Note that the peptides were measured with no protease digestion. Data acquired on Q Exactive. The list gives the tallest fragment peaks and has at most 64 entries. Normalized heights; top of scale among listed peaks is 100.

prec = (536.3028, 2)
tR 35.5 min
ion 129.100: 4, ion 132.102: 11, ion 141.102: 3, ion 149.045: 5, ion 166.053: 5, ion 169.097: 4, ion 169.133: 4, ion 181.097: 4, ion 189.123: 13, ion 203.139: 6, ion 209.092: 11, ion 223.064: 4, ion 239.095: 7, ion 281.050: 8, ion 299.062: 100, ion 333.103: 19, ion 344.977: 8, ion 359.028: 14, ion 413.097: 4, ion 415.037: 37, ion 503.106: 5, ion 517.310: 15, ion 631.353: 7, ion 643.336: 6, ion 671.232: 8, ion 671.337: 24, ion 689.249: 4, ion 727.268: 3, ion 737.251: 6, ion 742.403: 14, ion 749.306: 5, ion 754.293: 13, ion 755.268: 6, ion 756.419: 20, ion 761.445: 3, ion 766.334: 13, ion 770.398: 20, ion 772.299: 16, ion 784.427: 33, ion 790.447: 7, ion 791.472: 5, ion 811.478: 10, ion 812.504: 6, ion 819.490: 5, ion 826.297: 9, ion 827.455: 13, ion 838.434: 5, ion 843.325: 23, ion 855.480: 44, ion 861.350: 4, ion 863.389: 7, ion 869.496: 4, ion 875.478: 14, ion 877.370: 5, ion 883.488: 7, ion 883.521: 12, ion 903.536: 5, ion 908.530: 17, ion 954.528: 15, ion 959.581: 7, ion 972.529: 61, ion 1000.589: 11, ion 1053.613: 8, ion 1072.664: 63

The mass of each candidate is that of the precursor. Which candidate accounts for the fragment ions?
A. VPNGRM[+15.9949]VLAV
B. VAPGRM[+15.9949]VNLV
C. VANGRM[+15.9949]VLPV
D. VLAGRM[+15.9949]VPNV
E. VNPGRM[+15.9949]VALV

Answer: A
The b and y ion matches total 8 for A, 2 for B, 2 for C, 2 for D and 5 for E.

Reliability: 99%
Marked peaks: 189.123 y2; 761.445 y7; 875.478 y8; 972.529 y9; 671.337 b6; 770.398 b7; 883.488 b8; 954.528 b9; 811.478 y8-CH4SO; 908.530 y9-CH4SO; 819.490 b8-CH4SO; 169.133 a2; 643.336 a6; 742.403 a7